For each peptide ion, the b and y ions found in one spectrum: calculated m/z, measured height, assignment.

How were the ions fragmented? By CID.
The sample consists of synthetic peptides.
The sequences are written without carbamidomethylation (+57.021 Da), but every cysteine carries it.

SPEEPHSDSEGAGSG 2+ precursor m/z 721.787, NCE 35
• 220.093 — 0.023 = y3;
• 291.130 — 0.023 = y4;
• 314.135 — 0.136 = b3;
• 348.151 — 0.091 = y5;
• 443.177 — 0.261 = b4;
• 477.194 — 0.023 = y6;
• 564.226 — 0.159 = y7;
• 565.223 — 0.102 = y12²⁺;
• 576.726 — 0.023 = b11²⁺;
• 612.244 — 0.761 = b12²⁺;
• 629.745 — 0.045 = y13²⁺;
• 640.755 — 0.511 = b13²⁺;
• 677.289 — 0.261 = b6;
• 678.271 — 0.341 = y14²⁺;
• 679.253 — 0.023 = y8;
• 684.271 — 1.000 = b14²⁺;
• 764.321 — 0.068 = b7;
• 766.285 — 0.114 = y9;
• 879.348 — 0.250 = b8;
• 903.344 — 0.023 = y10;
• 966.380 — 0.114 = b9;
• 1000.397 — 0.727 = y11;
• 1095.422 — 0.477 = b10;
• 1129.439 — 0.159 = y12;
• 1152.444 — 0.102 = b11;
• 1223.481 — 0.489 = b12;
• 1258.482 — 0.034 = y13;
• 1280.503 — 0.023 = b13

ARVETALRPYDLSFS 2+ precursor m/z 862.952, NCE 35
• 449.267 — 0.040 = b8²⁺;
• 456.257 — 0.050 = b4;
• 497.793 — 0.020 = b9²⁺;
• 549.285 — 0.010 = y9²⁺;
• 557.304 — 0.020 = b5;
• 579.325 — 0.030 = b10²⁺;
• 628.341 — 0.050 = b6;
• 636.838 — 1.000 = b11²⁺;
• 693.380 — 0.050 = b12²⁺;
• 736.896 — 0.050 = b13²⁺;
• 741.425 — 0.050 = b7;
• 810.431 — 0.140 = b14²⁺;
• 827.433 — 0.040 = y14²⁺;
• 828.377 — 0.060 = y7;
• 897.526 — 0.060 = b8;
• 984.479 — 0.020 = y8;
• 1097.563 — 0.020 = y9;
• 1168.600 — 0.020 = y10;
• 1269.647 — 0.090 = y11;
• 1398.690 — 0.020 = y12;
• 1497.758 — 0.050 = y13

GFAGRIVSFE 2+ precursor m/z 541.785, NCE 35
• 205.097 — 0.040 = b2;
• 276.134 — 0.020 = b3;
• 295.129 — 0.190 = y2;
• 375.711 — 0.010 = y6²⁺;
• 382.161 — 0.390 = y3;
• 394.724 — 0.010 = b8²⁺;
• 439.740 — 0.180 = y8²⁺;
• 468.259 — 0.170 = b9²⁺;
• 481.229 — 0.090 = y4;
• 489.257 — 0.060 = b5;
• 513.274 — 0.070 = y9²⁺;
• 594.313 — 0.020 = y5;
• 602.341 — 0.110 = b6;
• 701.409 — 1.000 = b7;
• 750.414 — 0.010 = y6;
• 788.441 — 0.270 = b8;
• 807.436 — 0.120 = y7;
• 878.473 — 0.160 = y8;
• 935.510 — 0.240 = b9

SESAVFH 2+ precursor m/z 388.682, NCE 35
• 217.082 — 0.600 = b2;
• 303.145 — 0.040 = y2;
• 304.114 — 0.070 = b3;
• 345.166 — 0.020 = y6²⁺;
• 375.151 — 0.030 = b4;
• 402.214 — 0.080 = y3;
• 473.251 — 0.080 = y4;
• 474.219 — 0.050 = b5;
• 560.283 — 1.000 = y5

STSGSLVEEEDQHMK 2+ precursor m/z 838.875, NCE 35
• 278.153 — 0.030 = y2;
• 333.140 — 0.020 = b4;
• 415.212 — 0.090 = y3;
• 458.695 — 0.020 = y7²⁺;
• 523.216 — 0.050 = y8²⁺;
• 533.257 — 0.090 = b6;
• 543.271 — 0.160 = y4;
• 629.293 — 0.070 = y10²⁺;
• 632.325 — 0.080 = b7;
• 658.298 — 0.260 = y5;
• 672.809 — 0.120 = y11²⁺;
• 700.302 — 0.030 = b13²⁺;
• 701.319 — 0.210 = y12²⁺;
• 744.835 — 0.790 = y13²⁺;
• 761.368 — 0.050 = b8;
• 765.822 — 0.110 = b14²⁺;
• 787.340 — 0.310 = y6;
• 795.359 — 0.200 = y14²⁺;
• 890.410 — 0.020 = b9;
• 916.383 — 0.430 = y7;
• 1019.453 — 0.030 = b10;
• 1045.426 — 1.000 = y8;
• 1134.480 — 0.150 = b11;
• 1144.494 — 0.820 = y9;
• 1257.578 — 0.190 = y10;
• 1262.538 — 0.030 = b12;
• 1344.610 — 0.060 = y11;
• 1399.597 — 0.130 = b13;
• 1401.631 — 0.050 = y12;
• 1488.663 — 0.030 = y13;
• 1530.638 — 0.100 = b14

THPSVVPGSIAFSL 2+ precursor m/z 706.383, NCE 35
• 219.134 — 0.040 = y2;
• 239.114 — 0.020 = b2;
• 366.202 — 0.060 = y3;
• 431.725 — 0.010 = b9²⁺;
• 437.239 — 0.030 = y4;
• 488.267 — 0.050 = b10²⁺;
• 522.267 — 0.060 = b5;
• 523.785 — 0.230 = b11²⁺;
• 550.324 — 0.030 = y5;
• 597.319 — 0.550 = b12²⁺;
• 621.336 — 1.000 = b6;
• 637.356 — 0.020 = y6;
• 640.835 — 0.460 = b13²⁺;
• 655.859 — 0.090 = y13²⁺;
• 694.377 — 0.020 = y7;
• 718.388 — 0.020 = b7;
• 775.410 — 0.020 = b8;
• 791.430 — 0.960 = y8;
• 862.442 — 0.040 = b9;
• 890.498 — 0.100 = y9;
• 975.526 — 0.170 = b10;
• 1046.563 — 0.260 = b11;
• 1173.651 — 0.040 = y12;
• 1193.631 — 0.150 = b12

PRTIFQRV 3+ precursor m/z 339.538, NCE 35
• 118.086 — 0.026 = y1;
• 178.108 — 0.053 = b3²⁺;
• 201.627 — 0.026 = y3²⁺;
• 234.650 — 0.303 = b4²⁺;
• 254.161 — 0.118 = b2;
• 274.187 — 0.145 = y2;
• 275.161 — 0.645 = y4²⁺;
• 308.184 — 0.276 = b5²⁺;
• 355.209 — 0.211 = b3;
• 372.214 — 0.053 = b6²⁺;
• 402.246 — 1.000 = y3;
• 450.264 — 0.158 = b7²⁺;
• 460.277 — 0.158 = y7²⁺;
• 468.293 — 0.697 = b4;
• 549.314 — 0.750 = y4;
• 615.361 — 0.039 = b5

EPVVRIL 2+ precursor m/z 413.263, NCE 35
• 132.102 — 0.250 = y1;
• 227.103 — 0.020 = b2;
• 245.186 — 0.250 = y2;
• 291.174 — 0.020 = b5²⁺;
• 300.216 — 0.400 = y5²⁺;
• 326.171 — 0.030 = b3;
• 347.716 — 0.160 = b6²⁺;
• 348.742 — 0.020 = y6²⁺;
• 401.287 — 1.000 = y3;
• 500.355 — 0.250 = y4;
• 581.341 — 0.020 = b5;
• 599.424 — 0.100 = y5;
• 694.425 — 0.080 = b6

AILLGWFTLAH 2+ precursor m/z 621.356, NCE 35
• 185.128 — 0.030 = b2;
• 227.114 — 0.040 = y2;
• 298.213 — 0.300 = b3;
• 340.198 — 0.100 = y3;
• 411.297 — 0.200 = b4;
• 441.246 — 0.160 = y4;
• 468.318 — 0.150 = b5;
• 472.753 — 0.020 = y8²⁺;
• 529.295 — 0.360 = y9²⁺;
• 585.837 — 0.020 = y10²⁺;
• 588.314 — 0.240 = y5;
• 654.397 — 0.170 = b6;
• 774.393 — 0.330 = y6;
• 801.466 — 0.130 = b7;
• 831.415 — 1.000 = y7;
• 902.513 — 0.120 = b8;
• 944.499 — 0.340 = y8;
• 1015.598 — 0.040 = b9;
• 1057.583 — 0.200 = y9;
• 1086.635 — 0.030 = b10

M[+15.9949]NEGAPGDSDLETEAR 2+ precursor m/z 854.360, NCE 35
• 262.086 — 0.020 = b2;
• 375.199 — 0.010 = y3;
• 391.128 — 0.040 = b3;
• 448.150 — 0.020 = b4;
• 476.246 — 0.040 = y4;
• 519.187 — 0.170 = b5;
• 595.270 — 0.060 = y11²⁺;
• 605.289 — 0.030 = y5;
• 718.373 — 0.030 = y6;
• 723.821 — 0.010 = y14²⁺;
• 788.288 — 0.030 = b8;
• 833.400 — 0.020 = y7;
• 920.432 — 0.060 = y8;
• 990.347 — 0.010 = b10;
• 1035.459 — 0.020 = y9;
• 1092.480 — 0.020 = y10;
• 1103.431 — 0.010 = b11;
• 1189.533 — 1.000 = y11;
• 1232.474 — 0.020 = b12;
• 1260.570 — 0.030 = y12;
• 1317.592 — 0.110 = y13;
• 1446.634 — 0.020 = y14;
• 1462.564 — 0.010 = b14